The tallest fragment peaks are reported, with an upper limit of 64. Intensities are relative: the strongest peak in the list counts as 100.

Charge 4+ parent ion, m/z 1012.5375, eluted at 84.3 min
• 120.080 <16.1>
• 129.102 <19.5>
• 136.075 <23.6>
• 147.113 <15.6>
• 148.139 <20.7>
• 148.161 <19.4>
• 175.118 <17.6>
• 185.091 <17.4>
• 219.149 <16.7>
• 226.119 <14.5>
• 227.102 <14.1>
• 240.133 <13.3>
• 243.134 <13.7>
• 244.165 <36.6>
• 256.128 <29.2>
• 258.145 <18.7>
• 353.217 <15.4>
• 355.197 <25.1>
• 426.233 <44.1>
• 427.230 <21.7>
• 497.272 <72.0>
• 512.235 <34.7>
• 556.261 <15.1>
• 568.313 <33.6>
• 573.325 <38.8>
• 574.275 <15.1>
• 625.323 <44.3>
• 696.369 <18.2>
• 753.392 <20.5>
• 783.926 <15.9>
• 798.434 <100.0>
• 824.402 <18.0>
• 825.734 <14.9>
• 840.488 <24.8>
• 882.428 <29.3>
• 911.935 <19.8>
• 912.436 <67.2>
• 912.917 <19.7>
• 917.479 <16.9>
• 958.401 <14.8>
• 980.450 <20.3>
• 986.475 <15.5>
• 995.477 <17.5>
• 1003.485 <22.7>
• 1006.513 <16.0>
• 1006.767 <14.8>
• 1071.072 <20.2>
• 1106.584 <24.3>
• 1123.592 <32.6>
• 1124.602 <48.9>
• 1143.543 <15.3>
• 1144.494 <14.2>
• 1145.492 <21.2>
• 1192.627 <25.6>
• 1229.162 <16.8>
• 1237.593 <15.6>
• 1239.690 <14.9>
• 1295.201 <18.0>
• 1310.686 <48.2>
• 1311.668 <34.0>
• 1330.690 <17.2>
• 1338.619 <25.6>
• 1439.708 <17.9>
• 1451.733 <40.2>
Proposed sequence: GVTIPYRPKPSSSPVIFAGGQ(deam)AYTIQGQYAIPQPDLTK, fair
Observed mass: 4046.121 Da
Peaks accounted for:
120.080,Imm-F
129.102,a2
136.075,Imm-Y
147.113,y1
240.133,b3-H2O
258.145,b3
353.217,b4-H2O
427.230,IQGQ internal
497.272,PKPSS internal
573.325,y5
783.926,b15^2
798.434,y7
840.488,b16^2
1071.072,b21^2
1106.584,b22^2
1295.201,b25^2
1330.690,y12
1451.733,b28^2

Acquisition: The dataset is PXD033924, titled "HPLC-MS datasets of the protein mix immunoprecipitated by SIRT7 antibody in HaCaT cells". In terms of species, the sample is from Homo sapiens. Digested with trypsin. Recorded with HCD fragmentation (instrument: Orbitrap Fusion).